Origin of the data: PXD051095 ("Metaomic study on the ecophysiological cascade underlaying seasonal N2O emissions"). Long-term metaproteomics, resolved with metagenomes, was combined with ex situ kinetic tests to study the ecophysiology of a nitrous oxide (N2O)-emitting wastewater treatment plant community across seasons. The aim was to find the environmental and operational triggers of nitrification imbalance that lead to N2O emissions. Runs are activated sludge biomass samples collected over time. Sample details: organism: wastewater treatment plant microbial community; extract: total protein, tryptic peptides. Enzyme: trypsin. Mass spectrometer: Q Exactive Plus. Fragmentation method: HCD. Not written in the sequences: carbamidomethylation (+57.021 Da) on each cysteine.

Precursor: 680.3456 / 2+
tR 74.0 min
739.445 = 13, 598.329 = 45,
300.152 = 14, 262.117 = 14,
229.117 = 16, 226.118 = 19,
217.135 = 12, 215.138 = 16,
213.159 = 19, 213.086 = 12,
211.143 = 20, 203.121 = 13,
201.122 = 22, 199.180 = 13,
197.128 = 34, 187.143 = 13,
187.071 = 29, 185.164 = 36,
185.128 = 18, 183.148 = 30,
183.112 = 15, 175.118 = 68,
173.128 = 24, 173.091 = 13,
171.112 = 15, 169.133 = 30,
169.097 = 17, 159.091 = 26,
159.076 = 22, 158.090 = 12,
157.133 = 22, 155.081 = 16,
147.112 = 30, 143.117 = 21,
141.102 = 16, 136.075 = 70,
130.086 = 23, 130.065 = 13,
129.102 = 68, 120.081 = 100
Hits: unassigned
Measured neutral mass: 1358.677 Da